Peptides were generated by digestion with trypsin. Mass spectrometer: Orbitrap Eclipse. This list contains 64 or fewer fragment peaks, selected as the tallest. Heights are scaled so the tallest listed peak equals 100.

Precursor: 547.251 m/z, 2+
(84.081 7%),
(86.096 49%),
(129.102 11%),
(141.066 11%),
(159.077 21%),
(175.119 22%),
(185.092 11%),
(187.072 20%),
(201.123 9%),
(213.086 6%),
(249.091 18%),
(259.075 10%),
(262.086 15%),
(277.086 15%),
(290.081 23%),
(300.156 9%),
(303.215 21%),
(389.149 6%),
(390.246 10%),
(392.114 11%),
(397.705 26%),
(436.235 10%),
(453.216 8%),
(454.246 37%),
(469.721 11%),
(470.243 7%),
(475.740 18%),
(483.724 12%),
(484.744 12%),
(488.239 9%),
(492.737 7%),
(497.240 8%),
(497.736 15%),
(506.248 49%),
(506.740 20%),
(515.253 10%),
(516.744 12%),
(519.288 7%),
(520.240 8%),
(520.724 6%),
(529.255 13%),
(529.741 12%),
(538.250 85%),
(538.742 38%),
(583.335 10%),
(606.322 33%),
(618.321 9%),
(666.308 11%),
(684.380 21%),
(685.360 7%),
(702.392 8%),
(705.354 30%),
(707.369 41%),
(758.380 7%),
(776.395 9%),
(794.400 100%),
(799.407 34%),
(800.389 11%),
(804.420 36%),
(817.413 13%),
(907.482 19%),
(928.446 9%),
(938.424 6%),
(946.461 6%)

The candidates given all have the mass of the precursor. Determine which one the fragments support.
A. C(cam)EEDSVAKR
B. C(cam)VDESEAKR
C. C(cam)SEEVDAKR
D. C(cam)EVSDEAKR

C(cam)EVSDEAKR, option D.

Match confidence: 99%
Ion assignments: 84.08 is Imm-K-NH3, 175.12 is y1, 262.09 is a2, 290.08 is b2, 303.22 is y2, 389.15 is b3, 538.25 is prec-H2O^2, 538.74 is prec-NH3^2, 618.32 is y5, 705.35 is y6, 804.42 is y7